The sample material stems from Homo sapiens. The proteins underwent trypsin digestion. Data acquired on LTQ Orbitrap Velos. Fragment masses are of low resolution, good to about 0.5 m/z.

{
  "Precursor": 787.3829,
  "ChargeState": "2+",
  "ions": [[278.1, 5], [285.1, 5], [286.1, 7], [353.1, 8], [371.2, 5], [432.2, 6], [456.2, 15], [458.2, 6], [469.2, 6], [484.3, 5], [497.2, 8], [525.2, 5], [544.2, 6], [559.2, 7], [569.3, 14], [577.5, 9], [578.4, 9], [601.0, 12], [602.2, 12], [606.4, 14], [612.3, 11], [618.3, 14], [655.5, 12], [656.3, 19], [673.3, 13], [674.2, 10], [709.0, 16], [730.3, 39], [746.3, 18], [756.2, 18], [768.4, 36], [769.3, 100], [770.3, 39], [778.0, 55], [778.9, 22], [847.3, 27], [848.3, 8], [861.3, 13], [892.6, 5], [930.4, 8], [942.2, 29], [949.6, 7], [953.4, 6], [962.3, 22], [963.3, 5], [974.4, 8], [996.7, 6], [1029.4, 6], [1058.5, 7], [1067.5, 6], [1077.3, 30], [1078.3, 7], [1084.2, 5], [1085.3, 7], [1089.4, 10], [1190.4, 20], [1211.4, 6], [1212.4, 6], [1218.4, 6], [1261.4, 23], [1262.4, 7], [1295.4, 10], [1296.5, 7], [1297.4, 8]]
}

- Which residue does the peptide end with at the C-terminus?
  R, arginine.

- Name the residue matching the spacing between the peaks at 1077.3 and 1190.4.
  Peak-to-peak difference 113.1; matches leucine or isoleucine (L/I), residue mass 113.1.

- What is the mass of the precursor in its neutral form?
  1572.751 Da, which is the difference m/z − 1.00728 multiplied by 2.

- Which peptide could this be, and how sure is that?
  GVGVALDDPYENYR[Label:13C(6)] (99%)

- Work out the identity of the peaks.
  778.0 [p-H2O++], 1077.3 [y8], 847.3 [y6], 1261.4 [y10], 962.3 [y7], 1190.4 [y9], 612.3 [b7], 497.2 [b6], 848.3 [y6 M+1], 1262.4 [y10 M+1], 1078.3 [y8 M+1], 1212.4 [b12-H2O], 458.2 [y3], 469.2 [a6], 963.3 [y7 M+1], 285.1 [a4]

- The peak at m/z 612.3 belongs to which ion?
  The annotation at m/z 612.3 is b7, which stands for the first 7 residues (GVGVALD), charge 1+.

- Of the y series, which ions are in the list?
  y3, y6, y7, y8, y9 and y10.

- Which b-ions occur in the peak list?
  b6 and b7.

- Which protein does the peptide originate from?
  Calcium homeostasis endoplasmic reticulum protein (CHERP, Q8IWX8), residues 885 to 898.